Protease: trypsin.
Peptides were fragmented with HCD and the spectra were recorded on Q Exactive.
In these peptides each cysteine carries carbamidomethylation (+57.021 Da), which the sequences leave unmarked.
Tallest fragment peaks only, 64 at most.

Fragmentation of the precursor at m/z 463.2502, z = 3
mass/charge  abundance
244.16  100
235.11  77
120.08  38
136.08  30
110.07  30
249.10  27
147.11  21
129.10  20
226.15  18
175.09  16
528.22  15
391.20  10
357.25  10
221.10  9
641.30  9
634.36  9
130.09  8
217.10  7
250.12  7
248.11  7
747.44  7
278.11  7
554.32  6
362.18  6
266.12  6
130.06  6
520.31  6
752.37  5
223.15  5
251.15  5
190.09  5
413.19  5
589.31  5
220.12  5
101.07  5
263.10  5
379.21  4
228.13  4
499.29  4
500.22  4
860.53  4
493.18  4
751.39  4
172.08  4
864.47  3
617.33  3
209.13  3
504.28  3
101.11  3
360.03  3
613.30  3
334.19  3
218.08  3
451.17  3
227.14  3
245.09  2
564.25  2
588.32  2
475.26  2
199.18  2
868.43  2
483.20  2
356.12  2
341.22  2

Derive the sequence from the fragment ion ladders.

Precursor (3+) at m/z 463.2502: neutral mass 1386.729 Da.

Reading from the C-terminal end, the y series starts at water plus a proton (19.018):
y1 147.11: +128.09 = K
y2 244.16: +97.05 = P
y3 357.25: +113.09 = L/I
y4 520.31: +163.06 = Y
y5 634.36: +114.05 = N
y6 747.44: +113.08 = L/I
y7 860.53: +113.09 = L/I
Subtracting the last y ion from MH+: 527.21 = residues not identified by this step

b series, read from the N-terminus, beginning at a proton (1.007):
b2 263.10: +262.09 = a mass that would fit D + F, or M + M
b4 528.22: +265.12 = a mass that would fit H + Q
b5 641.30: +113.08 = L/I
b7 868.43: +227.13 = a mass that would fit A + R, or L/I + N, or Q + V

Result: [262.09 Da][265.12 Da]LLNYLPK, incomplete where a mass is shown. Mass does not tell L from I, so L stands for either.

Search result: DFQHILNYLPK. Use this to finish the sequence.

262.09: DF, 262.095 by calculation
265.12: QH, 265.117 by calculation
The peptide's calculated mass is 1386.730 Da.

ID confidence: 99%
Annotated peaks: 244.16: y2, 235.11: a2, 120.08: imm(F), 136.08: imm(Y), 110.07: imm(H), 147.11: y1, 129.10: y1-H2O, 226.15: y2-H2O, 528.22: b4, 391.20: internal-LNY, 357.25: y3, 641.30: b5, 634.36: y5, 130.09: y1-NH3, 250.12: internal-NY-CO, 747.44: y6, 278.11: internal-NY, 266.12: internal-QH, 520.31: y4, 223.15: internal-HI-CO, 251.15: internal-HI, 413.19: internal-FQH, 101.07: imm(Q), 263.10: b2, 379.21: internal-QHI, 228.13: internal-LN, 499.29: y8^2, 500.22: a4, 860.53: y7, 617.33: y5-NH3, 504.28: internal-ILNY, 101.11: imm(K), 613.30: a5, 227.14: y2-NH3, 245.09: b2-H2O, 868.43: b7, 341.22: internal-ILN